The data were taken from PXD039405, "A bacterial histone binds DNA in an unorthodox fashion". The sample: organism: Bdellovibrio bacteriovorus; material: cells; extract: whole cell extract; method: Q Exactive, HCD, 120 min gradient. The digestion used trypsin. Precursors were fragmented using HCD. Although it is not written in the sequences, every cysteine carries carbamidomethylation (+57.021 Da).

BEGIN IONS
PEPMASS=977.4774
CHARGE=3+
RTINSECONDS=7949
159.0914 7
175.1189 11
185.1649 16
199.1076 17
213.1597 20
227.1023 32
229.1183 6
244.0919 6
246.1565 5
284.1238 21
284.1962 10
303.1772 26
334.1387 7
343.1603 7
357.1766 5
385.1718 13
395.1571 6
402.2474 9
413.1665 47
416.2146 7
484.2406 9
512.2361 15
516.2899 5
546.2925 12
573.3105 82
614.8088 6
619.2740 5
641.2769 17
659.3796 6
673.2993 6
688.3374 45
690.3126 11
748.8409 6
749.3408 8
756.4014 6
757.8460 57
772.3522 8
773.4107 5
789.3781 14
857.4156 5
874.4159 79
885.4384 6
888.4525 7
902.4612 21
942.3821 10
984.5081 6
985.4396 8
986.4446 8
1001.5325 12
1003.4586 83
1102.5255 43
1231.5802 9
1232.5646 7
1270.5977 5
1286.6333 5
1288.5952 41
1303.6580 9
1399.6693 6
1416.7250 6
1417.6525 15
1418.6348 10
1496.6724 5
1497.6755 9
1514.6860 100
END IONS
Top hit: IVAFDLNEVSTGGLPEGEVEWDGNVGAR
Estimated confidence: almost certain
PTMs: none | Formula: C128H196N34O45 | Mass error: +0.3 ppm | Share of listed intensity explained: 87% | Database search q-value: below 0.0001 | Protein match: Putative arginase (Bd0356, Q6MQV0) | Organism: Bdellovibrio bacteriovorus | Observed mass: 2929.410 Da | Residues the ladder does not order: I1-V2, F4-D5, S10-G13, P15-E16
What each peak is:
159.0914,Imm-W
175.1189,y1
185.1649,a2
199.1076,internal-PE-CO
213.1597,b2
227.1023,internal-PE
229.1183,internal-DL
244.0919,internal-NE
246.1565,y2
284.1238,internal-PEG
284.1962,b3
303.1772,y3
334.1387,internal-AFD
343.1603,internal-DLN
357.1766,internal-LNE
402.2474,y4
413.1665,internal-PEGE
512.2361,internal-PEGEV
516.2899,y5
546.2925,b5
573.3105,y6
641.2769,internal-PEGEVE
659.3796,b6
688.3374,y7
748.8409,y14-H2O^2
749.3408,y14-NH3^2
756.4014,b7-NH3
757.8460,y14^2
773.4107,b7
874.4159,y8
885.4384,b8-NH3
902.4612,b8
984.5081,b9-NH3
985.4396,y9-H2O
986.4446,y9-H2O 13C
1001.5325,b9
1003.4586,y9
1102.5255,y10
1231.5802,y11
1286.6333,b13-NH3
1288.5952,y12
1303.6580,b13
1416.7250,b14
1496.6724,y14-H2O
1497.6755,y14-NH3
1514.6860,y14